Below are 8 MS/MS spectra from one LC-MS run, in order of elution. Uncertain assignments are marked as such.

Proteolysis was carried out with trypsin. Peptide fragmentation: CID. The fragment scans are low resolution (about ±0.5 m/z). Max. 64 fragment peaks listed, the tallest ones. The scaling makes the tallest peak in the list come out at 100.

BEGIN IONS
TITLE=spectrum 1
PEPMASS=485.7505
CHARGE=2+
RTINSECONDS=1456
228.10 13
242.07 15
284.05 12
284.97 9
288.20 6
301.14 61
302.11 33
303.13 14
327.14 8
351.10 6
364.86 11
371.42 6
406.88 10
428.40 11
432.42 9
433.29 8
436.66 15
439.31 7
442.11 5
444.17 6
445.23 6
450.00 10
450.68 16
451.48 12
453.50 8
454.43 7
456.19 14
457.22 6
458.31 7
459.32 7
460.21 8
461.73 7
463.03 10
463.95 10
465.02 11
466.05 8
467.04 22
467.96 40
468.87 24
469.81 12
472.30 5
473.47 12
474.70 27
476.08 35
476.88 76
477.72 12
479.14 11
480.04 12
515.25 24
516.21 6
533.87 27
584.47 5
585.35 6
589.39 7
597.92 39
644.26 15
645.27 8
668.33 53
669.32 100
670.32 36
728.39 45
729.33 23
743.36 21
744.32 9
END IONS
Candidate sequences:
- LNVEPDQR (50%)
Interpreted peaks: {"303.13": "y(2)", "515.25": "y(4)", "644.26": "y(5)", "743.36": "y(6)", "228.10": "b(2)", "327.14": "b(3)", "456.19": "b(4)", "668.33": "b(6)", "439.31": "b(4)-NH3", "476.88": "precursor-H2O++", "516.21": "y(4) isotope", "645.27": "y(5) isotope", "744.32": "y(6) isotope"}

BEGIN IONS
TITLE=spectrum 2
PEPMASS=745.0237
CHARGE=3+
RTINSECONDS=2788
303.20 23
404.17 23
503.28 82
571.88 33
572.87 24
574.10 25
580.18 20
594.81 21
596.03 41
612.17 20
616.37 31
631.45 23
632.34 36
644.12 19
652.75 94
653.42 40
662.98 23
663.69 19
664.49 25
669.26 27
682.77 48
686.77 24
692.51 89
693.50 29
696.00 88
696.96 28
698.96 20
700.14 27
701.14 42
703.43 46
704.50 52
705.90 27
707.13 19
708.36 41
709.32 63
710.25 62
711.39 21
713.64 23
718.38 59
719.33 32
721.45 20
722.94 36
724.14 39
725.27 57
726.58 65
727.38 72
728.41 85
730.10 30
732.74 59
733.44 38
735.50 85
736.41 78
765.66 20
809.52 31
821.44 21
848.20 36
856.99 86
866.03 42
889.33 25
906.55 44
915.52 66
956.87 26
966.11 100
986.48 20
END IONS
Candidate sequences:
- FSHVC(+57.02)TAPVESEDASIVTGAR (90%)
Theoretical neutral mass: 2232.0481 Da
Precursor error: +0.5 ppm
Explained intensity: 19%
Interpreted peaks: {"303.20": "y(3)", "404.17": "y(4)", "503.28": "y(5)", "616.37": "y(6)", "703.43": "y(7)", "889.33": "y(9)", "631.45": "b(5)", "809.52": "b(15)++", "866.03": "b(16)++", "915.52": "b(17)++", "966.11": "b(18)++", "721.45": "b(13)-H2O++"}

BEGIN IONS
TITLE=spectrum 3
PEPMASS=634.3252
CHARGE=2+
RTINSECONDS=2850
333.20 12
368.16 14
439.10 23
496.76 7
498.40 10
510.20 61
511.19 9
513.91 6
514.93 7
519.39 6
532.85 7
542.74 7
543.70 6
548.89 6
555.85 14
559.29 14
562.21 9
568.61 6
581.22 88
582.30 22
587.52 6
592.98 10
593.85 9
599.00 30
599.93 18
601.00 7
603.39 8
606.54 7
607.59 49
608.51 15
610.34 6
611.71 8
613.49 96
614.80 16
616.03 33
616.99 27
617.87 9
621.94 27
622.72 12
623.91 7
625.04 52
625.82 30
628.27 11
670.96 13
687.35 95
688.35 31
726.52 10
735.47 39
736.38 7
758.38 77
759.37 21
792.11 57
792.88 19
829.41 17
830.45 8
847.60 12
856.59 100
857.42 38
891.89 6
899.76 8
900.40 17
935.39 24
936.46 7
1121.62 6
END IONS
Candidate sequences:
- (-17.03)-QQQAAAPTGVWK (90%)
Theoretical neutral mass: 1266.6357 Da
Precursor error: +0.1 ppm
Explained intensity: 41%
Interpreted peaks: {"333.20": "y(2)", "687.35": "y(6)", "758.38": "y(7)", "829.41": "y(8)", "900.40": "y(9)", "514.93": "y(10)++", "368.16": "b(3)", "439.10": "b(4)", "510.20": "b(5)", "581.22": "b(6)", "935.39": "b(10)", "1121.62": "b(11)", "625.04": "precursor-H2O++", "511.19": "b(5) isotope", "582.30": "b(6) isotope", "688.35": "y(6) isotope", "759.37": "y(7) isotope", "830.45": "y(8) isotope", "936.46": "b(10) isotope"}

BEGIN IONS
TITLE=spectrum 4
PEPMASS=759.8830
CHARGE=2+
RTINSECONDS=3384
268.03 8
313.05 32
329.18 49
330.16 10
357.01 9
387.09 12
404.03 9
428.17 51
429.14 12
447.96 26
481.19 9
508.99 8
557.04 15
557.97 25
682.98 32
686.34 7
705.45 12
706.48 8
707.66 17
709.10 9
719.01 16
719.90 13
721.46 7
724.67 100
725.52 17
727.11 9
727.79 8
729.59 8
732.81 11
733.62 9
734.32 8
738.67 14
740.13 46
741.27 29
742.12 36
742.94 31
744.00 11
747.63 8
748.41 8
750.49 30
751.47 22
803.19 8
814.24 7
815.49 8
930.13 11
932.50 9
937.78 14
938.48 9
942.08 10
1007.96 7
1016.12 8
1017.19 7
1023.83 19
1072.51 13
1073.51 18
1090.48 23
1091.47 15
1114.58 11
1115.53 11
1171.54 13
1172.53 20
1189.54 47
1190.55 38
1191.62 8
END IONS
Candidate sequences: no reliable match

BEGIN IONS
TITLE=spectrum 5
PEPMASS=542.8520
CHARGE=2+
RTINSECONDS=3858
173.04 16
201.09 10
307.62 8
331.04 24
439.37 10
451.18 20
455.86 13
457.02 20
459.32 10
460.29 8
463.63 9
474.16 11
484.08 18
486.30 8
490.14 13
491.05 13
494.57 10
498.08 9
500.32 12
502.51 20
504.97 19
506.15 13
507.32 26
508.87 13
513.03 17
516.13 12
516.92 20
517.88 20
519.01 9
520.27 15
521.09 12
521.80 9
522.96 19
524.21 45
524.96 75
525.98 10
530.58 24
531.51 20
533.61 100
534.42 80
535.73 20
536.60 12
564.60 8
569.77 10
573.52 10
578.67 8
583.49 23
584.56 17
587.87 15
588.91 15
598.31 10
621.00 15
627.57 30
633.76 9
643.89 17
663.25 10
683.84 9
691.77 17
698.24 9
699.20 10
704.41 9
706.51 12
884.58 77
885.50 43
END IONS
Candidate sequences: unidentified

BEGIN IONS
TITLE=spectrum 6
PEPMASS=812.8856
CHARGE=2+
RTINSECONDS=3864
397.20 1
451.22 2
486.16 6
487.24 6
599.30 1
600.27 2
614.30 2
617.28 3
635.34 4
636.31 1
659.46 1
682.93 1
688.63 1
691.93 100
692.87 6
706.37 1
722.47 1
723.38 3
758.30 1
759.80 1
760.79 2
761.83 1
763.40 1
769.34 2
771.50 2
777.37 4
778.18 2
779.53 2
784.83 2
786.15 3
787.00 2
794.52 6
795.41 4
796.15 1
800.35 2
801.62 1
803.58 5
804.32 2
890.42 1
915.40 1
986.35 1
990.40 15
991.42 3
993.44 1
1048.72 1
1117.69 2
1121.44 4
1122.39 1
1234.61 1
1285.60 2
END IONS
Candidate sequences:
- ELPPSDADWYYIR (90%)
Theoretical neutral mass: 1623.7569 Da
Precursor error: -0.2 ppm
Explained intensity: 46%
Interpreted peaks: {"451.22": "y(3)", "1285.60": "y(10)", "691.93": "y(11)++"}

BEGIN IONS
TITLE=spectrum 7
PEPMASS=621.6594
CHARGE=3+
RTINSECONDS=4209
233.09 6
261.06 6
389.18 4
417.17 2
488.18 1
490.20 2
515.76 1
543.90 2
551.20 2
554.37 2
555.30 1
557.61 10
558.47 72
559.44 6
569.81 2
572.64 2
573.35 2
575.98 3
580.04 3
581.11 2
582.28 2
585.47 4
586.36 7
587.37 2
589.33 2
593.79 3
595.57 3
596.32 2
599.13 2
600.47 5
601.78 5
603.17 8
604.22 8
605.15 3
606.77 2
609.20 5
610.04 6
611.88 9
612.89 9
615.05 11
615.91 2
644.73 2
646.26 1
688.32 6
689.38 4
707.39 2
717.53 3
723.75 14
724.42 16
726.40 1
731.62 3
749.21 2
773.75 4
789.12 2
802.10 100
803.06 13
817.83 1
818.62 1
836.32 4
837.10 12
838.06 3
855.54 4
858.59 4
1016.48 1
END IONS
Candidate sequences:
- FLGVASAVDAVEYLHSGK (90%)
Theoretical neutral mass: 1861.9574 Da
Precursor error: -0.6 ppm
Explained intensity: 31%
Interpreted peaks: {"688.32": "y(13)++", "723.75": "y(14)++", "802.10": "y(16)++", "858.59": "y(17)++", "261.06": "b(2)", "233.09": "a(2)"}

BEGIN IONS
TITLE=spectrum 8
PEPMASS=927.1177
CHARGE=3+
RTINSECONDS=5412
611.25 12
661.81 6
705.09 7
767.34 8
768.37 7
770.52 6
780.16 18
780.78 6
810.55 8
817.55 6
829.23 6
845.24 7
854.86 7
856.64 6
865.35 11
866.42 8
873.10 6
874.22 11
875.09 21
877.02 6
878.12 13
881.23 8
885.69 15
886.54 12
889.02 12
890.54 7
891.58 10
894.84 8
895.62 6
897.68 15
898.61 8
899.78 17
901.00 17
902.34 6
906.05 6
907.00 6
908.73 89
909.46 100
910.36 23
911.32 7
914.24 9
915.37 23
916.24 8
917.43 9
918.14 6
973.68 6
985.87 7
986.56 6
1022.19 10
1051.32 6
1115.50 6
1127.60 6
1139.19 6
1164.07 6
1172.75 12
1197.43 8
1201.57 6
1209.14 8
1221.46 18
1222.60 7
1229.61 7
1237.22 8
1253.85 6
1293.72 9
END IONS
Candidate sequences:
- KLPDEAIFSEVLDTPC(+57.02)VQDWFNR (80%)
Interpreted peaks: {"865.35": "y(6)", "1221.46": "y(9)", "611.25": "y(9)++", "767.34": "b(7)", "914.24": "b(8)", "1229.61": "b(11)", "780.16": "b(14)++", "908.73": "b(16)++", "1022.19": "b(18)++", "1172.75": "b(20)++", "1237.22": "b(21)-H2O++", "1222.60": "y(9) isotope"}